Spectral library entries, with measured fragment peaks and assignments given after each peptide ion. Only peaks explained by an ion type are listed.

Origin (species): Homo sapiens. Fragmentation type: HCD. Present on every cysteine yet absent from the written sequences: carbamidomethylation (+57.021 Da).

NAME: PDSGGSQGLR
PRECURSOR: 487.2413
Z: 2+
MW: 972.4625
• 101.071 / 4 (imm. Q)
• 112.087 / 2 (imm. R-NH3)
• 158.092 / 6 (y1-NH3)
• 175.119 / 27 (y1)
• 185.092 / 45 (a2)
• 195.077 / 3 (b2-H2O)
• 203.066 / 3 (DS internal)
• 213.087 / 44 (b2)
• 300.119 / 8 (b3)
• 328.196 / 4 (y3-NH3)
• 345.224 / 11 (y3)
• 473.283 / 7 (y4)
• 478.236 / 3 (parent-H2O++)
• 560.316 / 7 (y5)
• 617.336 / 14 (y6)
• 674.357 / 27 (y7)
• 743.386 / 5 (y8-H2O)
• 744.369 / 6 (y8-NH3)
• 761.389 / 100 (y8)
• 858.407 / 15 (y9-H2O)
• 876.416 / 90 (y9)
END
Assignment confidence: 99%

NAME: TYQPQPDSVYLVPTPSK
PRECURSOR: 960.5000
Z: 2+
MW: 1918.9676
• 136.076 / 6 (imm. Y)
• 147.114 / 4 (y1)
• 198.125 / 9 (QP-CO internal)
• 213.088 / 4 (PD internal)
• 226.120 / 63 (QP internal)
• 234.146 / 2 (y2)
• 237.125 / 60 (a2)
• 265.120 / 27 (b2)
• 292.131 / 8 (YQ internal)
• 300.121 / 2 (PDS internal)
• 313.188 / 2 (y3-H2O)
• 331.200 / 42 (y3)
• 354.179 / 5 (QPQ internal)
• 376.152 / 4 (b3-NH3)
• 393.180 / 27 (b3)
• 432.250 / 2 (y4)
• 438.202 / 6 (PQPD internal)
• 465.200 / 5 (DSVY internal)
• 490.233 / 4 (b4)
• 511.290 / 16 (y5-H2O)
• 529.302 / 72 (y5)
• 618.286 / 5 (b5)
• 624.303 / 4 (PQPDSV internal)
• 628.371 / 19 (y6)
• 651.855 / 12 (y12++)
• 675.338 / 10 (PDSVYL internal)
• 706.882 / 5 (y13-H2O++)
• 741.455 / 6 (y7)
• 755.895 / 6 (y14-NH3++)
• 764.410 / 21 (y14++)
• 819.435 / 22 (y15-H2O++)
• 828.440 / 4 (y15++)
• 904.524 / 15 (y8)
• 1003.589 / 4 (y9)
• 1205.654 / 4 (y11)
• 1302.704 / 100 (y12)
• 1413.734 / 2 (y13-NH3)
• 1430.753 / 4 (y13)
• 1527.814 / 69 (y14)
END
Assignment confidence: 99%

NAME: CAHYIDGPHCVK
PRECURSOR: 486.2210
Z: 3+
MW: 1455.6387
• 110.072 / 100 (imm. H)
• 129.103 / 29 (y1-H2O)
• 130.087 / 21 (y1-NH3)
• 133.044 / 19 (a1)
• 136.076 / 27 (imm. Y)
• 147.113 / 19 (y1)
• 204.081 / 34 (a2)
• 209.103 / 10 (AH internal)
• 232.076 / 5 (b2)
• 235.120 / 6 (PH internal)
• 272.140 / 12 (y4++)
• 273.135 / 20 (HY-CO internal)
• 292.142 / 5 (GPH internal)
• 298.097 / 10 (HC internal)
• 301.130 / 21 (HY internal)
• 320.667 / 15 (y5++)
• 349.177 / 38 (y6++)
• 351.122 / 7 (b3-H2O)
• 369.135 / 36 (b3)
• 372.166 / 5 (AHY internal)
• 406.212 / 20 (y3)
• 406.691 / 5 (y7++)
• 409.200 / 16 (y10+++)
• 414.216 / 2 (HYI internal)
• 480.548 / 8 (parent-NH3+++)
• 504.207 / 7 (a4)
• 526.230 / 8 (b9++)
• 529.241 / 10 (HYID internal)
• 532.199 / 15 (b4)
• 543.272 / 23 (y4)
• 544.766 / 5 (y9++)
• 613.291 / 11 (y10++)
• 640.322 / 8 (y5)
• 645.282 / 4 (b5)
• 697.347 / 17 (y6)
• 760.309 / 11 (b6)
• 812.372 / 18 (y7)
• 817.337 / 7 (b7)
• 925.455 / 9 (y8)
• 1088.518 / 6 (y9)
END
Assignment confidence: 99%

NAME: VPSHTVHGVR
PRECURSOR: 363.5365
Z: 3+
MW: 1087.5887
• 110.072 / 100 (imm. H)
• 129.102 / 13 (GV-CO internal)
• 157.097 / 13 (GV internal)
• 158.092 / 10 (y1-NH3)
• 167.093 / 4 (HG-CO internal)
• 169.134 / 4 (a2)
• 175.119 / 38 (y1)
• 185.092 / 3 (PS internal)
• 195.088 / 17 (HG internal)
• 197.103 / 3 (SH-CO internal)
• 207.088 / 12 (SH-H2O internal)
• 221.104 / 6 (HT-H2O internal)
• 225.098 / 51 (SH internal)
• 234.637 / 27 (y4++)
• 237.135 / 7 (VH internal)
• 239.114 / 10 (HT internal)
• 274.187 / 4 (y2)
• 294.157 / 9 (VHG internal)
• 304.139 / 7 (PSH-H2O internal)
• 308.136 / 9 (SHT-H2O internal)
• 314.181 / 3 (y3-NH3)
• 322.150 / 4 (PSH internal)
• 326.146 / 4 (SHT internal)
• 330.513 / 9 (y9+++)
• 331.209 / 45 (y3)
• 338.183 / 3 (HTV internal)
• 394.219 / 38 (y7-H2O++)
• 403.224 / 18 (y7++)
• 423.198 / 3 (PSHT internal)
• 437.737 / 27 (y8-H2O++)
• 446.744 / 13 (y8++)
• 451.241 / 12 (y4-NH3)
• 468.268 / 63 (y4)
• 495.272 / 7 (y9++)
• 504.254 / 4 (b5-H2O)
• 567.336 / 41 (y5)
• 650.375 / 14 (y6-H2O)
• 668.383 / 75 (y6)
• 892.476 / 4 (y8)
END
Assignment confidence: 99%